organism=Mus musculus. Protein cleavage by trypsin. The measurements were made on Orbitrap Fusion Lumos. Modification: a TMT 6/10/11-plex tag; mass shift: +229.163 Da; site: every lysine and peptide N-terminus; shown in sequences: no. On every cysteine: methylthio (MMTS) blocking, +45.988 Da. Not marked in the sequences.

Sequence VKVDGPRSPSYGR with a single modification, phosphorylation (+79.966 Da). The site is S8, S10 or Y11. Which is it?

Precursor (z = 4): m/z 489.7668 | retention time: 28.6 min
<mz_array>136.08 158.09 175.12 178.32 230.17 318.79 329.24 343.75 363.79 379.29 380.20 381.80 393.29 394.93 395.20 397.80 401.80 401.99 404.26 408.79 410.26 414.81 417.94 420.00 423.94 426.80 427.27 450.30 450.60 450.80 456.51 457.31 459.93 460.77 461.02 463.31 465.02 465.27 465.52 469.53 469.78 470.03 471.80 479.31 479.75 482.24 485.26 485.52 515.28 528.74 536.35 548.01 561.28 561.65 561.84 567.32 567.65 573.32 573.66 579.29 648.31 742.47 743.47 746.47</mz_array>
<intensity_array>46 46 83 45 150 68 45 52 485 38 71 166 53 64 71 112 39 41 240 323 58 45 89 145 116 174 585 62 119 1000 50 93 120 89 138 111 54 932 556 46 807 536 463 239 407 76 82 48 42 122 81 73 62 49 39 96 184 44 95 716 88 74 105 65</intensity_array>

The fragment evidence, b_8+++ at 459.93, y_4+ at 482.24 and y_5+ at 579.29, agrees with S8 but not with S10. The ions b_8+++ at 459.93, y_4+ at 482.24 and y_5+ at 579.29 fit S8 and not Y11. S8 is the modified position, so the peptide reads VKVDGPRS[Phospho]PSYGR.

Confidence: very high, 99%
Peaks accounted for:
y_1+: 175.12
y_3+: 395.20
y_4+: 482.24
y_5+: 579.29
y_9++: 528.74
b_1+: 329.24
b_2++: 343.75
b_3++: 393.29
b_4++: 450.80
b_5++: 479.31
b_7+++: 404.26
b_8+++: 459.93
y_1-NH3+: 158.09
y_5-H2O+: 561.28
y_6-H3PO4+: 648.31
y_9-H3PO4++: 479.75
precursor-H3PO4++++: 465.27
precursor-H2O++++: 485.26
precursor-NH3++++: 485.52
Imm-Y: 136.08
whole tag: 230.17
precursor-H3PO4++++ iso1: 465.52